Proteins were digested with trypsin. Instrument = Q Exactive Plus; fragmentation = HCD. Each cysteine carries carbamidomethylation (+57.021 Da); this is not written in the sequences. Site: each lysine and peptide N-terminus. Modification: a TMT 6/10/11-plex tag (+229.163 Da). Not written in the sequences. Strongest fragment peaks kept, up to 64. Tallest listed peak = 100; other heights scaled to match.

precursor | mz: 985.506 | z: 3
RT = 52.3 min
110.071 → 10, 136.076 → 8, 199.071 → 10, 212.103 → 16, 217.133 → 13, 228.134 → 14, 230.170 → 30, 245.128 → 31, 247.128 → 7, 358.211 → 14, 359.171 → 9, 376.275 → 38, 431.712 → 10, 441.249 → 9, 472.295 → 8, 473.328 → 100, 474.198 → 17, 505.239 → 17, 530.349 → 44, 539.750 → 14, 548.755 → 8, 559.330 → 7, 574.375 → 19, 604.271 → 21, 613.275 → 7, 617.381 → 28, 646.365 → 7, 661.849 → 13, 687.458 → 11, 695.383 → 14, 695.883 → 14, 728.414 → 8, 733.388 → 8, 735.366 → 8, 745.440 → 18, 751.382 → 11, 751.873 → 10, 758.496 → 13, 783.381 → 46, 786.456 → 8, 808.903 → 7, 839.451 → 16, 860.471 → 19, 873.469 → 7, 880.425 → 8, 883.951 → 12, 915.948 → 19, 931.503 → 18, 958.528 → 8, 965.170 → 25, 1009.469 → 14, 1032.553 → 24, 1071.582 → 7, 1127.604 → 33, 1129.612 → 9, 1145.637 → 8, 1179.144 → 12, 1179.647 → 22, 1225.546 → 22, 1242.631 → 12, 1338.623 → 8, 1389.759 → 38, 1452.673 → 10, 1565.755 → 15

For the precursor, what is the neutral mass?
From (m/z − 1.00728) × 3 we get 2953.496 Da.

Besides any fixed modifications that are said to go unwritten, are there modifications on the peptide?
Affirmative: oxidation on M6.

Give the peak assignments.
{"217.133": "internal-PF-CO", "228.134": "internal-IN", "230.170": "tag ion", "245.128": "internal-PF", "358.211": "internal-LPF", "376.275": "y(1)+", "472.295": "b(2)+", "473.328": "y(2)+", "530.349": "y(3)+", "559.330": "b(3)+", "617.381": "y(4)+", "646.365": "b(4)+", "695.383": "y(11)++", "695.883": "y(11)++ 13C", "728.414": "y(5)-NH3+", "733.388": "b(5)+", "745.440": "y(5)+", "860.471": "y(6)+", "880.425": "b(6)+", "931.503": "y(7)+", "1009.469": "b(7)+", "1032.553": "y(8)+", "1145.637": "y(9)+", "1225.546": "b(9)+", "1338.623": "b(10)+", "1389.759": "y(11)+", "1452.673": "b(11)+", "1565.755": "b(12)+"}

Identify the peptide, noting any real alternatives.
ELSSSM(+15.99)ESEINLPFITADQSGPK
Match confidence: firm

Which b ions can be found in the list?
b2, b3, b4, b5, b6, b7, b9, b10, b11 and b12.